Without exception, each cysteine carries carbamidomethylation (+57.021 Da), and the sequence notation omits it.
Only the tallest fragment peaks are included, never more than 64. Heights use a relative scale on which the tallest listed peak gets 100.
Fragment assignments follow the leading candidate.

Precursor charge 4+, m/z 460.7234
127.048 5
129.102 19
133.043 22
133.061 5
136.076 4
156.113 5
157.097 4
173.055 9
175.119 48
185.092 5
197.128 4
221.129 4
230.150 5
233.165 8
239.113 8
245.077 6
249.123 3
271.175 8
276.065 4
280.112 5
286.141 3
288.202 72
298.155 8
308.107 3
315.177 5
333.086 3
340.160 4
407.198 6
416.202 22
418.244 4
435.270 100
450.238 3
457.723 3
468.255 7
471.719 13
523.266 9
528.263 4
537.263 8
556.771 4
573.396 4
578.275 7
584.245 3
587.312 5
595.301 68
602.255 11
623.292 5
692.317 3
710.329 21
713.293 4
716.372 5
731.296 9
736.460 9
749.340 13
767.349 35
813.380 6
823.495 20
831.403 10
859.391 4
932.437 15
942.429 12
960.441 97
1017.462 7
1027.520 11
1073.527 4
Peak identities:
- 175.119: y1 +R
- 288.202: y2 +I
- 435.270: y3 +F
- 595.301: y4 +C
- 298.155: y4(2+)
- 710.329: y5 +D
- 767.349: y6 +G
- 230.150: b2 +TK
- 468.255: b4 +TH
- 716.372: b6 +TF
- 831.403: b7 +D
- 416.202: b7(2+)
- 960.441: b8 +E
- 1073.527: b9 +I
- 537.263: b9(2+)
- 623.292: b11(2+) +GD
- 271.175: y2-NH3
- 418.244: y3-NH3
- 578.275: y4-NH3
- 692.317: y5-H2O
- 749.340: y6-H2O
- 157.097: b3-H2O(2+)
- 813.380: b7-H2O
- 407.198: b7-H2O(2+)
- 942.429: b8-H2O
- 471.719: b8-H2O(2+)
- 528.263: b9-H2O(2+)
- 556.771: b10-H2O(2+)
- 173.055: internal GD
- 221.129: internal TF-CO
- 239.113: internal TH
- 245.077: internal DE
- 249.123: internal TF
- 276.065: internal DC
- 280.112: internal CF-CO
- 286.141: internal IGD
- 308.107: internal CF
- 333.086: internal GDC
- 340.160: internal THT
- 133.043: immonium C(cam)
Top candidate: TKTHTFDEIGDCFIR
Est. probability: 98%
Could also be: none close
PTMs: only the fixed ones
Calculated monoisotopic mass: 1838.8621 Da
Precursor mass error: +1.3 ppm
Matched intensity: 79%
Bond coverage: 11 of 14
Protein match: Tricalbin (SMACR_02980, A0A8S8ZX74)
Protein's organism: Sordaria macrospora
Order not shown by the fragments: T1-K2, T3-H4, T5-F6

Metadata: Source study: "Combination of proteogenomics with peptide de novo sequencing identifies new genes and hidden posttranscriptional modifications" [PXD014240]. The sample originates from Sordaria macrospora. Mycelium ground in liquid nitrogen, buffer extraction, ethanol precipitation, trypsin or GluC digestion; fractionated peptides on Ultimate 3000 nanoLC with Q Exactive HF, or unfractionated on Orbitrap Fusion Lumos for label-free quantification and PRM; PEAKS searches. The sample was digested using trypsin.